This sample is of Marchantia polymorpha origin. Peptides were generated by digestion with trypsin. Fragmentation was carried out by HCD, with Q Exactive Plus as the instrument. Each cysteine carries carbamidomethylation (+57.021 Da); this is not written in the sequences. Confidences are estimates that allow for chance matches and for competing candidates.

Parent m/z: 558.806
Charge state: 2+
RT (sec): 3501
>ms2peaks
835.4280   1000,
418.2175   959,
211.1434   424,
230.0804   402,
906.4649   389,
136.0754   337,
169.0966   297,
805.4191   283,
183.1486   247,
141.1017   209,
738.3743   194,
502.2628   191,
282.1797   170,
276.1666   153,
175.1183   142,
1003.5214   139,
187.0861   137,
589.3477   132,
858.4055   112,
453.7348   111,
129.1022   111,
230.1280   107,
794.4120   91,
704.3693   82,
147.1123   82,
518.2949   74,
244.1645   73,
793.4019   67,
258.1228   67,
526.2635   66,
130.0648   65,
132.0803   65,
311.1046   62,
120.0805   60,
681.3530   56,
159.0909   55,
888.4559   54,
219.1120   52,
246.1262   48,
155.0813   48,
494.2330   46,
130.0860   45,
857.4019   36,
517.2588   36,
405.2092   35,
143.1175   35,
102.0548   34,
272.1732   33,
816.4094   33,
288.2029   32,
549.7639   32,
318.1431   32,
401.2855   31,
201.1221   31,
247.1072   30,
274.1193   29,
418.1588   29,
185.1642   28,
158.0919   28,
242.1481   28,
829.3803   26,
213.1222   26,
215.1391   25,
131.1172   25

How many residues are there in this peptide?
10 residues in total.

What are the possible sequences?
LPAPGYLETR (confident, 99%)

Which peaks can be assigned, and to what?
102.05 imm. E, 136.08 imm. Y, 141.10 int. PA-CO, 155.08 int. PG, 158.09 y1-NH3, 169.10 int. PA, 175.12 y1, 183.15 a2, 211.14 b2, 276.17 y2, 282.18 b3, 318.14 int. PGY, 405.21 y3, 418.22 y7++, 453.73 y8++, 502.26 y9++, 518.29 y4, 681.35 y5, 738.37 y6, 835.43 y7, 888.46 y8-H2O, 906.46 y8, 1003.52 y9

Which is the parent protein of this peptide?
PROP1-like PPR domain-containing protein (AXG93_1615s1390, A0A176VWG0), residues 840 to 849 (not unique: other genes encoding it, 1).

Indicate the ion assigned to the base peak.
You are looking at y7 at m/z 835.4280, which corresponds to the last 7 residues (PGYLETR), charge 1+.

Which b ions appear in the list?
b2 and b3.